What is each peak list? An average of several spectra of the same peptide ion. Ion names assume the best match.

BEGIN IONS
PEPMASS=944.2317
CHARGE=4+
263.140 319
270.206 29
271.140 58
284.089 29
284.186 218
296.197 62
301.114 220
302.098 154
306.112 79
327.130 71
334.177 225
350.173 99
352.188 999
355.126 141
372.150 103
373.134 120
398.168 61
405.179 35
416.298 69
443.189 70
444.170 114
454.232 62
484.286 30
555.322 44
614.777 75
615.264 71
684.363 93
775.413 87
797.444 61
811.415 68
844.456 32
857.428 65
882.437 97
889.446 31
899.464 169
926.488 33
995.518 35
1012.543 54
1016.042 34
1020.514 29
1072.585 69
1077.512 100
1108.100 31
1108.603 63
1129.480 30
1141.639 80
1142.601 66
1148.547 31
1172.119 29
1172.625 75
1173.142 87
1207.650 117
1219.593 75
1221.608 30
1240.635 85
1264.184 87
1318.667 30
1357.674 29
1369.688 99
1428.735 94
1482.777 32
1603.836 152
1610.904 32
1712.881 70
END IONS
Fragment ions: 301.114 is AGDG internal, 302.098 is b3, 355.126 is b4-H2O, 373.134 is b4, 1207.650 is y23^2+, 444.170 is b5, 1077.512 is y9, 775.413 is y6, 1173.142 is y22^2+ 2nd isotope, 1264.184 is y24^2+, 1219.593 is y11, 1172.625 is y22^2+ isotope, 1072.585 is y20^2+, 416.298 is y3, 1108.603 is y21^2+ isotope, 271.140 is AQA internal, 1016.042 is y19^2+, 844.456 is y16^2+, 889.446 is y7, 1108.100 is y21^2+, 1148.547 is y10, 1318.667 is y12, 1020.514 is y8, 1172.119 is y22^2+, 284.089 is b3-H2O
Best match: AN[Deamidated]DAAGDGTTTATVLAQAIITEGLKAVAAGMNPM[Oxidation]DLKR
ID confidence: 90%
Mods: deamidation on N2 and oxidation on M34; Formula: C158H269N45O57S2; Theoretical neutral mass: 3772.8975 Da; Protein match: Chaperonin GroEL (groEL, P0A6F5); Residues: 81-118

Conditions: Derived from Escherichia coli. Fragmented by HCD.